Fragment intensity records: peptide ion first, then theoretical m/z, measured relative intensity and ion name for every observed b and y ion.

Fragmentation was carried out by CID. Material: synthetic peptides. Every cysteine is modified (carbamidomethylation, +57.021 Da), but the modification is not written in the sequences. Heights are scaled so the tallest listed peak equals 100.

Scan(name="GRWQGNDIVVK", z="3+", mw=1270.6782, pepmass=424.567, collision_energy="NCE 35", mass=[147.113, 173.128, 214.130, 229.670, 246.181, 264.638, 287.184, 293.148, 345.250, 350.170, 372.716, 400.209, 407.683, 436.745, 458.334, 464.225, 513.759, 528.268, 529.785, 563.294, 573.361, 585.289, 607.836, 687.404, 699.332, 744.425, 814.359, 872.484, 927.443, 1026.512], ab=[25, 49, 5, 9, 22, 13, 9, 20, 100, 33, 18, 32, 60, 4, 38, 34, 24, 25, 14, 78, 96, 13, 6, 19, 4, 18, 4, 1, 1, 1], assignment=["y1", "y3++", "b2", "y4++", "y2", "b4++", "y5++", "b5++", "y3", "b6++", "y7++", "b3", "b7++", "y8++", "y4", "b8++", "b9++", "b4", "y9++", "b10++", "y5", "b5", "y10++", "y6", "b6", "y7", "b7", "y8", "b8", "b9"])

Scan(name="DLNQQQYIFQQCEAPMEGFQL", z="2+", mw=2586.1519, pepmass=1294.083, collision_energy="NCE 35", mass=[407.229, 464.250, 471.220, 593.293, 599.278, 724.333, 727.337, 821.386, 890.400, 892.423, 1003.484, 1021.466, 1150.553, 1181.497, 1278.611], ab=[1, 2, 2, 5, 4, 1, 8, 100, 16, 33, 50, 7, 33, 37, 11], assignment=["y3", "y4", "b4", "y5", "b5", "y6", "b6", "y7", "b7", "y8", "b8", "y9", "b9", "y10", "b10"])

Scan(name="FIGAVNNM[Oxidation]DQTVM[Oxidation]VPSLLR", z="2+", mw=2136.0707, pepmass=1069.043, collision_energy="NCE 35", mass=[318.181, 389.218, 401.287, 488.287, 488.319, 580.329, 585.372, 602.330, 684.440, 711.360, 716.373, 768.381, 825.403, 831.476, 863.408, 874.937, 910.456, 930.544, 938.966, 978.435, 1031.592, 1106.494, 1159.650, 1207.541, 1274.677, 1306.610, 1421.713, 1453.645, 1535.756, 1552.713, 1649.766, 1649.799, 1736.798, 1748.867, 1819.904, 1849.882, 1876.926, 1962.966], ab=[1, 1, 2, 4, 4, 1, 100, 2, 21, 1, 1, 3, 3, 37, 2, 5, 2, 19, 18, 6, 16, 2, 10, 3, 10, 7, 5, 7, 22, 25, 14, 14, 1, 2, 1, 1, 1, 2], assignment=["b3", "b4", "y3", "b5", "y4", "y10++", "y5", "b6", "y6", "y12++", "b7", "y13++", "y14++", "y7", "b8", "y15++", "y16++", "y8", "y17++", "b9", "y9", "b10", "y10", "b11", "y11", "b12", "y12", "b13", "y13", "b14", "b15", "y14", "b16", "y15", "y16", "b17", "y17", "b18"])

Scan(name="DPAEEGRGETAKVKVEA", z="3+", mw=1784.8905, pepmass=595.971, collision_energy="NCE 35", mass=[213.087, 219.098, 273.168, 284.124, 318.166, 337.216, 372.734, 378.170, 413.167, 423.258, 446.261, 471.202, 516.290, 521.725, 542.209, 545.329, 599.231, 621.291, 622.852, 670.826, 673.424, 687.373, 734.873, 744.461, 751.894, 755.332, 784.407, 787.413, 812.353, 835.939, 845.509, 848.929, 941.396, 974.552, 1031.573, 1042.444, 1113.481, 1187.674, 1241.576, 1244.696, 1340.644, 1468.739], ab=[8, 2, 1, 15, 3, 3, 2, 2, 16, 18, 8, 9, 7, 10, 28, 28, 1, 5, 23, 10, 16, 69, 17, 13, 57, 4, 24, 100, 5, 2, 7, 10, 11, 3, 2, 2, 5, 1, 1, 1, 1, 1], assignment=["b2", "y2", "y5++", "b3", "y3", "y6++", "y7++", "b7++", "b4", "y8++", "y4", "b9++", "y10++", "b10++", "b5", "y5", "b6", "b12++", "y12++", "b13++", "y6", "y13++", "b14++", "y7", "y14++", "b7", "b15++", "y15++", "b8", "y16++", "y8", "b16++", "b9", "y9", "y10", "b10", "b11", "y11", "b12", "y12", "b13", "b14"])

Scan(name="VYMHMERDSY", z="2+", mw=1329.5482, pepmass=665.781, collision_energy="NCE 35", mass=[263.139, 269.113, 335.146, 384.140, 394.180, 396.164, 400.666, 469.195, 474.215, 531.238, 531.728, 534.716, 540.241, 575.244, 616.247, 662.279, 669.284, 791.321, 800.324, 937.383, 947.423, 1062.450, 1068.424, 1149.482, 1231.487], ab=[14, 19, 1, 1, 3, 2, 7, 82, 7, 46, 46, 100, 18, 70, 49, 1, 5, 10, 75, 64, 4, 5, 39, 3, 2], assignment=["b2", "y2", "y5++", "y3", "b3", "b6++", "y6++", "y7++", "b7++", "b4", "b8++", "y8++", "y4", "b9++", "y9++", "b5", "y5", "b6", "y6", "y7", "b7", "b8", "y8", "b9", "y9"])

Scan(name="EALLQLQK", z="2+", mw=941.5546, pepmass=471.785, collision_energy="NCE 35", mass=[147.113, 201.087, 275.171, 314.171, 315.203, 371.745, 388.255, 407.263, 427.255, 516.314, 555.314, 629.398, 668.398, 742.482, 796.456, 813.519], ab=[21, 5, 14, 5, 4, 20, 44, 1, 4, 100, 2, 36, 3, 14, 7, 1], assignment=["y1", "b2", "y2", "b3", "y5++", "y6++", "y3", "y7++", "b4", "y4", "b5", "y5", "b6", "y6", "b7", "y7"])

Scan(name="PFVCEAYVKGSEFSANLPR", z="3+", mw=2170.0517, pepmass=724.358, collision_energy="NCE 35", mass=[245.128, 250.153, 272.172, 329.188, 344.197, 385.256, 467.243, 499.299, 504.228, 539.270, 547.771, 570.336, 576.281, 603.317, 633.270, 652.852, 657.368, 684.319, 704.307, 734.383, 757.853, 769.902, 804.436, 834.423, 836.887, 867.371, 893.909, 914.438, 933.479, 950.451, 963.973, 966.439, 998.977, 1020.511, 1037.507, 1077.532, 1094.534, 1151.555, 1205.627, 1238.587, 1304.696, 1367.630, 1467.759, 1514.698, 1538.796, 1667.839, 1672.768, 1786.811], ab=[10, 1, 4, 1, 6, 2, 1, 7, 4, 1, 1, 8, 2, 17, 6, 6, 19, 5, 7, 5, 2, 20, 18, 16, 1, 10, 3, 64, 6, 5, 100, 22, 1, 5, 21, 21, 2, 1, 4, 1, 1, 1, 1, 1, 1, 1, 1, 1], assignment=["b2", "y4++", "y2", "y6++", "b3", "y3", "y8++", "y4", "b4", "y10++", "b9++", "y5", "b10++", "y11++", "b5", "y12++", "y6", "b12++", "b6", "y13++", "b13++", "y14++", "y7", "y15++", "b15++", "b7", "b16++", "y16++", "y8", "b17++", "y17++", "b8", "b18++", "y9", "y18++", "y10", "b9", "b10", "y11", "b11", "y12", "b12", "y13", "b13", "y14", "y15", "b15", "b16"])